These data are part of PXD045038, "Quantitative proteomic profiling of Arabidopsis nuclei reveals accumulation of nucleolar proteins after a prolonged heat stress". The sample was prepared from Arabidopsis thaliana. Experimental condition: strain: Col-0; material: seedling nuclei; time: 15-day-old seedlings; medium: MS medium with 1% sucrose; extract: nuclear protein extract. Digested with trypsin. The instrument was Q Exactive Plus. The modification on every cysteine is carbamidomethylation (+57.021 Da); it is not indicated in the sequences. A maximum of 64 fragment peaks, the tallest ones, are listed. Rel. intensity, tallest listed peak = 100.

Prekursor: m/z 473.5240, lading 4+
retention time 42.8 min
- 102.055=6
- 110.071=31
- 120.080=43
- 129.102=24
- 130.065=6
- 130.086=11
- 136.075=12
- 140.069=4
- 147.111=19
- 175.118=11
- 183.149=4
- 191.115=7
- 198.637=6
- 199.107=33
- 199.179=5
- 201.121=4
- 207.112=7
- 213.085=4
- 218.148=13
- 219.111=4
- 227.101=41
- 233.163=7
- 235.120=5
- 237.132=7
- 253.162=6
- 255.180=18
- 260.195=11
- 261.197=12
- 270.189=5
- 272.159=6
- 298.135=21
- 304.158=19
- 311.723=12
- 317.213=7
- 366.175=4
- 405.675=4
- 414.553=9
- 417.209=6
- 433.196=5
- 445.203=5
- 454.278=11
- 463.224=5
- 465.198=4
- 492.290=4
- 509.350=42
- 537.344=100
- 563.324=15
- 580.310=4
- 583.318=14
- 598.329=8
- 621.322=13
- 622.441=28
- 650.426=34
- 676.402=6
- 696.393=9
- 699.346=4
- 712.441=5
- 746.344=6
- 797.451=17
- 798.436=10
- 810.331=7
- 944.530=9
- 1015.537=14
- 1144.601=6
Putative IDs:
  LRGPIIPEAFTLEHVAK (confidence 99%)
Modified residues: none; Formula: C88H143N23O23; Intensity explained: 69%; Cleavages seen: 13 of 16; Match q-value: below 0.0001; Precursor neutral mass: 1890.067 Da
Assignments: Imm-E 102.055, Imm-H 110.071, Imm-F 120.080, y1-H2O+ 129.102, y1-NH3+ 130.086, y1+ 147.111, int AF-CO 191.115, int PE-CO 199.107, y2-NH3+ 201.121, y2+ 218.148, int AF 219.111, int PE 227.101, int HV 237.132, b2-NH3+ 253.162, b2+ 270.189, int PEA 298.135, y3+ 317.213, int EHV 366.175, y11+++ 414.553, int PEAF 445.203, y4+ 454.278, a5+ 509.350, b5+ 537.344, y5+ 583.318, b11++ 598.329, y11++ 621.322, b6+ 650.426, y6+ 696.393, y7+ 797.451, y8+ 944.530, y9+ 1015.537, y10+ 1144.601